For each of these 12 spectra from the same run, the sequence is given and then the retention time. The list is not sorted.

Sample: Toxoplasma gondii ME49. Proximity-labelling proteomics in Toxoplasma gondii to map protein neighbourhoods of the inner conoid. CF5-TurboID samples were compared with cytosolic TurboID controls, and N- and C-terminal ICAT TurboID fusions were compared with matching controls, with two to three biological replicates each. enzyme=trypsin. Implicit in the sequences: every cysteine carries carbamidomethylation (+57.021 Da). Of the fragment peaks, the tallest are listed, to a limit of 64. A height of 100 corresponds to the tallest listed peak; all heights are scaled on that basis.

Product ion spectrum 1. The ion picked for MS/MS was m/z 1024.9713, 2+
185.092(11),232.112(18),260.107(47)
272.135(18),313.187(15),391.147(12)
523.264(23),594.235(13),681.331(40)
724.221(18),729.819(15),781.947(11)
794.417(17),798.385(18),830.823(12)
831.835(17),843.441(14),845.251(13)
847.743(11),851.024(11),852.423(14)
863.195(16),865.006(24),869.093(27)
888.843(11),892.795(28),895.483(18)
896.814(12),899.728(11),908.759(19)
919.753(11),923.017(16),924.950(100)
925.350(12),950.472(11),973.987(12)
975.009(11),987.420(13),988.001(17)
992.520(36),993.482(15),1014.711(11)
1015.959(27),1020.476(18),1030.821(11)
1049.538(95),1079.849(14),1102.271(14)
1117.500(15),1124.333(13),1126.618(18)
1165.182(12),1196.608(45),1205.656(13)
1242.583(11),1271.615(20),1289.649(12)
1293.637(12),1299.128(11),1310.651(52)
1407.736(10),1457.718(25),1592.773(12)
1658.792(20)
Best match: CVMSNFNFGPTLGTGSFGR
Estimated confidence: 99%
Matched peaks: 232.11 is a2+, 260.11 is b2+, 391.15 is b3+, 523.26 is y5+, 681.33 is y7+, 794.42 is y8+, 992.52 is y10+, 1015.96 is parent-H2O++, 1049.54 is y11+, 1196.61 is y12+, 1310.65 is y13+, 1457.72 is y14+, 1658.79 is y16+
RT: 71.1 min

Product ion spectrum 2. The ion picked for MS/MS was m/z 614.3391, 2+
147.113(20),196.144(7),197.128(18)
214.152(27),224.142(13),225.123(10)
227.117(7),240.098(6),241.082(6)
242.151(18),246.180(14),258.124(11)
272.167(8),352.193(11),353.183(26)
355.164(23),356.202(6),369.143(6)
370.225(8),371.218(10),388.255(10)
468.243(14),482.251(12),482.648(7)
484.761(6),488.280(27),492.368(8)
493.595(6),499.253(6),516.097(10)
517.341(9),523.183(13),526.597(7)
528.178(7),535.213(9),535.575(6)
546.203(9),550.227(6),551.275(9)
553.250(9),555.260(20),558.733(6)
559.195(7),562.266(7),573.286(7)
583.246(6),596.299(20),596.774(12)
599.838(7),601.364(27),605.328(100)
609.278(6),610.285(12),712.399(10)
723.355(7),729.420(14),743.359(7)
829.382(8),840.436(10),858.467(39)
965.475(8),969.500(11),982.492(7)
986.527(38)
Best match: QLQEQLNQVK
Estimated confidence: 99%
Matched peaks: 147.11 is y1+, 214.15 is a2+, 224.14 is b2-H2O+, 225.12 is b2-NH3+, 242.15 is b2+, 246.18 is y2+, 352.19 is b3-H2O+, 353.18 is b3-NH3+, 484.76 is y8-H2O++, 488.28 is y4+, 499.25 is b4+, 601.36 is y5+, 605.33 is parent-H2O++, 610.29 is b5-NH3+, 712.40 is y6-NH3+, 723.36 is b6-NH3+, 729.42 is y6+, 858.47 is y7+, 965.48 is b8-NH3+, 969.50 is y8-NH3+, 982.49 is b8+, 986.53 is y8+
RT: 24.2 min

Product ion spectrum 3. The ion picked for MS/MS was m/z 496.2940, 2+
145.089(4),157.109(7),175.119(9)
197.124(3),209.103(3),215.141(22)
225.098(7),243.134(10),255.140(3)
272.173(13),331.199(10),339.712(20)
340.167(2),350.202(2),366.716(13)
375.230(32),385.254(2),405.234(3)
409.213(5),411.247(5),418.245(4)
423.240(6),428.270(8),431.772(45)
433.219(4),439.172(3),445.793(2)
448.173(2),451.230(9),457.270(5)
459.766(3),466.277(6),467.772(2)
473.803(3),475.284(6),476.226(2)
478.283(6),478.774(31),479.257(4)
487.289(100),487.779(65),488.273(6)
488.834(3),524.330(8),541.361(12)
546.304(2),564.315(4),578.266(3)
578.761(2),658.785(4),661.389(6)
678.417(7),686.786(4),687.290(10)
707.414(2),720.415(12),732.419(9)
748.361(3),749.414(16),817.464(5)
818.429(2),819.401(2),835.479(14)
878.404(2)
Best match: EIAHLRPR
Estimated confidence: 99%
Matched peaks: 157.11 is y1-H2O+, 175.12 is y1+, 209.10 is int(AH), 215.14 is a2+, 243.13 is b2+, 272.17 is y2+, 331.20 is y5-NH3++, 339.71 is y5++, 366.72 is y6-NH3++, 375.23 is y6++, 411.25 is y3-NH3+, 428.27 is y3+, 431.77 is y7++, 433.22 is b4-H2O+, 451.23 is b4+, 487.29 is parent-H2O++, 487.78 is parent-NH3++, 524.33 is y4-NH3+, 541.36 is y4+, 546.30 is b5-H2O+, 564.32 is b5+, 661.39 is y5-NH3+, 678.42 is y5+, 720.42 is b6+, 817.46 is b7+
RT: 11.4 min

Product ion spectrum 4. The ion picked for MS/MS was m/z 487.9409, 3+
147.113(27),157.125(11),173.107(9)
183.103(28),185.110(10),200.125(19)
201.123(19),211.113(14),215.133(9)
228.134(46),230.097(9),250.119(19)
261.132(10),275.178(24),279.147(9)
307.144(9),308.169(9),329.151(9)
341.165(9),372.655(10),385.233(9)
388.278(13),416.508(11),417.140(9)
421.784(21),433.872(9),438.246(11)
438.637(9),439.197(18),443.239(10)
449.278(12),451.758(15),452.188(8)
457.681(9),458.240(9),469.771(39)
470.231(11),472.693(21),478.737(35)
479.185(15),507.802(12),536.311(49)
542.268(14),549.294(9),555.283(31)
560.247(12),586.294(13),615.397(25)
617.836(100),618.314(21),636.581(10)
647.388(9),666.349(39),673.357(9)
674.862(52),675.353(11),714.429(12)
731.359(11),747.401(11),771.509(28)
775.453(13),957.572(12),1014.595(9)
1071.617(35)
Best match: LNYGGDAGVQVLKK
Estimated confidence: 99%
Matched peaks: 147.11 is y1+, 228.13 is b2+, 507.80 is y10++, 536.31 is y11++, 666.35 is y13-NH3++, 674.86 is y13++, 771.51 is y7+, 957.57 is y9+, 1014.60 is y10+, 1071.62 is y11+
RT: 31.6 min

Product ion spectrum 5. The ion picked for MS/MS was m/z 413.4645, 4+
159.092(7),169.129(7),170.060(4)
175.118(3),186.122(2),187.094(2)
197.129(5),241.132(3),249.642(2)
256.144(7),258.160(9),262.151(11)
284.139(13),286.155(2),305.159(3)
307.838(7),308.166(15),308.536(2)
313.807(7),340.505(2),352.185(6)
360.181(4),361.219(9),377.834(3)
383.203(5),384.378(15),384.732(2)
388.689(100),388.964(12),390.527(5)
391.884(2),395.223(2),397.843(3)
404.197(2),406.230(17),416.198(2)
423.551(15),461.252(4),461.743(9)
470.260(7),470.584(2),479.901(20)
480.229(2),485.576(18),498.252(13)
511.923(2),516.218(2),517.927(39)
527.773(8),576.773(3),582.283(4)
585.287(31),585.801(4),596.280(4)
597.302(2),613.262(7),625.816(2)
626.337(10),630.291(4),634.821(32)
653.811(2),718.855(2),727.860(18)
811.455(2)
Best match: VPWVDDQGKQHVSR
Estimated confidence: 99%
Matched peaks: 159.09 is Imm-W, 175.12 is y1+, 197.13 is b2+, 241.13 is y4-NH3++, 249.64 is y4++, 256.14 is int(PW-CO), 258.16 is int(WV-CO), 262.15 is y2+, 284.14 is int(PW), 286.16 is int(WV), 305.16 is y5-NH3++, 352.19 is y9+++, 361.22 is y3+, 383.20 is b3+, 390.53 is y10+++, 406.23 is y7++, 423.55 is y11+++, 461.25 is y8-H2O++, 461.74 is y8-NH3++, 470.26 is y8++, 485.58 is y12+++, 517.93 is y13+++, 527.77 is y9++, 576.77 is y10-NH3++, 585.29 is y10++, 597.30 is b5+, 613.26 is int(PWVDD), 625.82 is y11-H2O++, 626.34 is y5+, 634.82 is y11++, 718.86 is y12-H2O++, 727.86 is y12++, 811.46 is y7+
RT: 20.8 min

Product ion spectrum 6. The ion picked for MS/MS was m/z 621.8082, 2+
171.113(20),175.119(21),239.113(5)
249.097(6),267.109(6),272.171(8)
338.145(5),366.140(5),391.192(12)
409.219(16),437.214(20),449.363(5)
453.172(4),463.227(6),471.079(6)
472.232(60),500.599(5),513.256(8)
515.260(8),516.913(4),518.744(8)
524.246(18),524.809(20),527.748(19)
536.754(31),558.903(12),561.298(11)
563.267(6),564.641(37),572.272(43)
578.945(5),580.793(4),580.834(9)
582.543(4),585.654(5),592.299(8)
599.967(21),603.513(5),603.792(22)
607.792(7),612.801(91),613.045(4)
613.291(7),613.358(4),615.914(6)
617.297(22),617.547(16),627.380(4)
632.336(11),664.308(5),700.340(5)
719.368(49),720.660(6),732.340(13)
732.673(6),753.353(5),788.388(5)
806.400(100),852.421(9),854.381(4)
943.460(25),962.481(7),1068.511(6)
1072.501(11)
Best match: VAEHSSAAVTDR
Estimated confidence: 99%
Matched peaks: 171.11 is b2+, 175.12 is y1+, 239.11 is int(EH-CO), 249.10 is int(EH-H2O), 267.11 is int(EH), 338.15 is int(AEH), 391.19 is y3+, 409.22 is a4+, 437.21 is b4+, 463.23 is y9-H2O++, 472.23 is y9++, 524.25 is b5+, 527.75 is y10-H2O++, 536.75 is y10++, 561.30 is y5+, 563.27 is y11-H2O++, 572.27 is y11++, 612.80 is parent-H2O++, 613.29 is parent-NH3++, 632.34 is y6+, 664.31 is b7-H2O+, 719.37 is y7+, 753.35 is b8+, 788.39 is y8-H2O+, 806.40 is y8+, 852.42 is b9+, 943.46 is y9+, 1072.50 is y10+
RT: 9.7 min

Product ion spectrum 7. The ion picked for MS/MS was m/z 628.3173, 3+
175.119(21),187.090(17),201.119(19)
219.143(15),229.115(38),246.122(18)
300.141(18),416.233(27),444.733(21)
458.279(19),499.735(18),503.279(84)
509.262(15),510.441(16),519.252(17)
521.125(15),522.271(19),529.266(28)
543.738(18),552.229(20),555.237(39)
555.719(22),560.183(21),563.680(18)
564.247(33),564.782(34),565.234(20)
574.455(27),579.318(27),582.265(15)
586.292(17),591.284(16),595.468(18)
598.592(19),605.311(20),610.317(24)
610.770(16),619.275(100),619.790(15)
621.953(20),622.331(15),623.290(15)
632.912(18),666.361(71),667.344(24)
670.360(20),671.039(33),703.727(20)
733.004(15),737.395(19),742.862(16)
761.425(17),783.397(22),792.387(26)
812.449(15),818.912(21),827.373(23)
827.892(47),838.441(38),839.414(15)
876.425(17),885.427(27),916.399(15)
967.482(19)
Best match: LDAVM(ox)RDVETAYSAVAR
Estimated confidence: 99%
Matched peaks: 175.12 is y1+, 229.12 is b2+, 666.36 is y6+, 737.40 is y7+, 742.86 is y13++, 783.40 is y14-H2O++, 792.39 is y14++, 818.91 is y15-H2O++, 838.44 is y8+, 876.43 is y16-H2O++, 885.43 is y16++, 967.48 is y9+
RT: 55.1 min

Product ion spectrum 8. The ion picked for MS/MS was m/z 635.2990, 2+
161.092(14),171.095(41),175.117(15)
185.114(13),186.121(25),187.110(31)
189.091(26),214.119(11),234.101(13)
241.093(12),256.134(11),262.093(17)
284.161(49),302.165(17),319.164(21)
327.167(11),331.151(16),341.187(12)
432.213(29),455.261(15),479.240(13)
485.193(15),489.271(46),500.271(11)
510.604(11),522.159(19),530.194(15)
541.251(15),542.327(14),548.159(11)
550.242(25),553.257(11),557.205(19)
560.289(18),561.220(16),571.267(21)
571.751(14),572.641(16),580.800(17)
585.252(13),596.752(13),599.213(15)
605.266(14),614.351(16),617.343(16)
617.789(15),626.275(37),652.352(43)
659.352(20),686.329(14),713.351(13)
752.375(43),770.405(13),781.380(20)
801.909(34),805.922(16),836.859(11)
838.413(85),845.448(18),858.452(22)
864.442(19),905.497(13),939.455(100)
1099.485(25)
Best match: GLCTGEYGLSGR
Estimated confidence: 99%
Matched peaks: 175.12 is y1+, 489.27 is y5+, 550.24 is y10++, 652.35 is y6+, 781.38 is y7+, 838.41 is y8+, 939.46 is y9+, 1099.49 is y10+
RT: 32.6 min

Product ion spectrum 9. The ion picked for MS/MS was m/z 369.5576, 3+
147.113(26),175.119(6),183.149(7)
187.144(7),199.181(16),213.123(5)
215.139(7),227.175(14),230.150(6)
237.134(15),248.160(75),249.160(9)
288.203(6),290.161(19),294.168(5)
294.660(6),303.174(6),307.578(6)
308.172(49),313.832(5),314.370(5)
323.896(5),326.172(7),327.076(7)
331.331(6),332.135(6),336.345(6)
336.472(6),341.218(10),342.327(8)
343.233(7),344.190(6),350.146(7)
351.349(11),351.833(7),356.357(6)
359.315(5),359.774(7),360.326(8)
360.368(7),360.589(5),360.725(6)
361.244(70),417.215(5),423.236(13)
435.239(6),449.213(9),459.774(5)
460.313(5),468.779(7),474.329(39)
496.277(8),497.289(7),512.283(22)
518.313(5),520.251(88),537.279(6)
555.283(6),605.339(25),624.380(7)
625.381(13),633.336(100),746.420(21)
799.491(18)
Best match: AVHPDILITK
Estimated confidence: 99%
Matched peaks: 147.11 is y1+, 187.14 is int(IT-CO), 199.18 is int(IL-CO), 215.14 is int(IT), 227.18 is int(IL), 230.15 is y2-H2O+, 237.13 is int(VH), 248.16 is y2+, 290.16 is b3-H2O+, 308.17 is b3+, 326.17 is int(PDI), 343.23 is y3-H2O+, 350.15 is int(HPD), 361.24 is y3+, 449.21 is int(VHPD), 459.77 is y8-H2O++, 468.78 is y8++, 474.33 is y4+, 518.31 is y9++, 520.25 is b5+, 605.34 is a6+, 633.34 is b6+, 746.42 is b7+, 799.49 is y7+
RT: 30.0 min

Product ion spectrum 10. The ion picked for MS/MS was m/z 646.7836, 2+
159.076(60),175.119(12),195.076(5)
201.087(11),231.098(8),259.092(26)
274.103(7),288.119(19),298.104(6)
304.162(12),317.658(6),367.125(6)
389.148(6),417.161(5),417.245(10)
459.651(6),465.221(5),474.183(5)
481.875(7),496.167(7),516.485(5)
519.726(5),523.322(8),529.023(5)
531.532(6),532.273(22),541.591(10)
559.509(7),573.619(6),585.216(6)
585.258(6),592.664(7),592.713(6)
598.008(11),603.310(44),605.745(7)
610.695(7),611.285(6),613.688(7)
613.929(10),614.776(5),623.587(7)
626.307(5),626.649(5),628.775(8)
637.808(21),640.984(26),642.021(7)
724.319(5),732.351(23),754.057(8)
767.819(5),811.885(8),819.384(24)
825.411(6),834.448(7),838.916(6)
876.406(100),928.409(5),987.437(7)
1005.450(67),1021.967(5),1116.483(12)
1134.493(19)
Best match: SAEEGSEADLER
Estimated confidence: 99%
Matched peaks: 159.08 is b2+, 175.12 is y1+, 201.09 is int(AE), 231.10 is int(EE-CO), 259.09 is int(EE), 274.10 is int(EGS), 288.12 is b3+, 304.16 is y2+, 417.16 is b4+, 417.25 is y3+, 474.18 is b5+, 532.27 is y4+, 603.31 is y5+, 732.35 is y6+, 819.38 is y7+, 876.41 is y8+, 987.44 is y9-H2O+, 1005.45 is y9+, 1116.48 is y10-H2O+, 1134.49 is y10+
RT: 16.5 min

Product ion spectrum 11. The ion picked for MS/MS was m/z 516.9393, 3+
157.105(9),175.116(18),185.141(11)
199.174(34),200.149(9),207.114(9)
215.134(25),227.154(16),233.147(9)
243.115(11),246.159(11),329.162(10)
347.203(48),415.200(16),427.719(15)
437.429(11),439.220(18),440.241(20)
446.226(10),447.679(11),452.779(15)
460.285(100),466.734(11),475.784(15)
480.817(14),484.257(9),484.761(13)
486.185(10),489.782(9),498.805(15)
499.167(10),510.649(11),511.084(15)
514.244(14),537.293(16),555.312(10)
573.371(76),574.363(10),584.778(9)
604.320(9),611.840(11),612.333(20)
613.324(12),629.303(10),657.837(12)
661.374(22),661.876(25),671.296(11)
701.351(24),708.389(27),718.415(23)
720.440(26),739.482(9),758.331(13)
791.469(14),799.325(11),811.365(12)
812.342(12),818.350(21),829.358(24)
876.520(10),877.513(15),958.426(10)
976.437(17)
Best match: TAQNVDEAFILTAR
Estimated confidence: 99%
Matched peaks: 175.12 is y1+, 246.16 is y2+, 347.20 is y3+, 415.20 is b4+, 460.29 is y4+, 573.37 is y5+, 720.44 is y6+, 758.33 is b7+, 791.47 is y7+, 811.37 is b8-H2O+, 812.34 is b8-NH3+, 829.36 is b8+, 958.43 is b9-H2O+, 976.44 is b9+
RT: 54.1 min

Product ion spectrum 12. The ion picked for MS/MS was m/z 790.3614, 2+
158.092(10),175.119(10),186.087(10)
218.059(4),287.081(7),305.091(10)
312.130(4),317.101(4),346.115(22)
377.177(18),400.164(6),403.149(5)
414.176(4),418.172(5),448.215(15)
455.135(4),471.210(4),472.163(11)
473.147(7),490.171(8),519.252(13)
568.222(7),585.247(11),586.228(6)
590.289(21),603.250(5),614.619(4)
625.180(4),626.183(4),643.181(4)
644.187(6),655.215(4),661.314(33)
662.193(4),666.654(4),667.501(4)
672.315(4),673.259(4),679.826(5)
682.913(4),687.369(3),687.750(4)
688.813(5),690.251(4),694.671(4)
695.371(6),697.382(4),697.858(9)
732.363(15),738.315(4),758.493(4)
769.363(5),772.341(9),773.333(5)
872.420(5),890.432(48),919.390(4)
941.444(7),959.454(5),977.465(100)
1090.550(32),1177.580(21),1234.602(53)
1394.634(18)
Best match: NACGSLSTGAAAAASDR
Estimated confidence: 99%
Matched peaks: 158.09 is a2+, 175.12 is y1+, 186.09 is b2+, 218.06 is int(CG), 287.08 is int(CGS-H2O), 305.09 is int(CGS), 346.12 is b3+, 377.18 is y3+, 418.17 is int(CGSL), 448.22 is y4+, 472.16 is b5-H2O+, 473.15 is b5-NH3+, 490.17 is b5+, 519.25 is y5+, 585.25 is b6-H2O+, 586.23 is b6-NH3+, 590.29 is y6+, 603.25 is b6+, 673.26 is b7-NH3+, 688.81 is y15-H2O++, 732.36 is y8+, 872.42 is y10-H2O+, 890.43 is y10+, 919.39 is b10+, 959.45 is y11-H2O+, 977.47 is y11+, 1090.55 is y12+, 1177.58 is y13+, 1234.60 is y14+, 1394.63 is y15+
RT: 24.7 min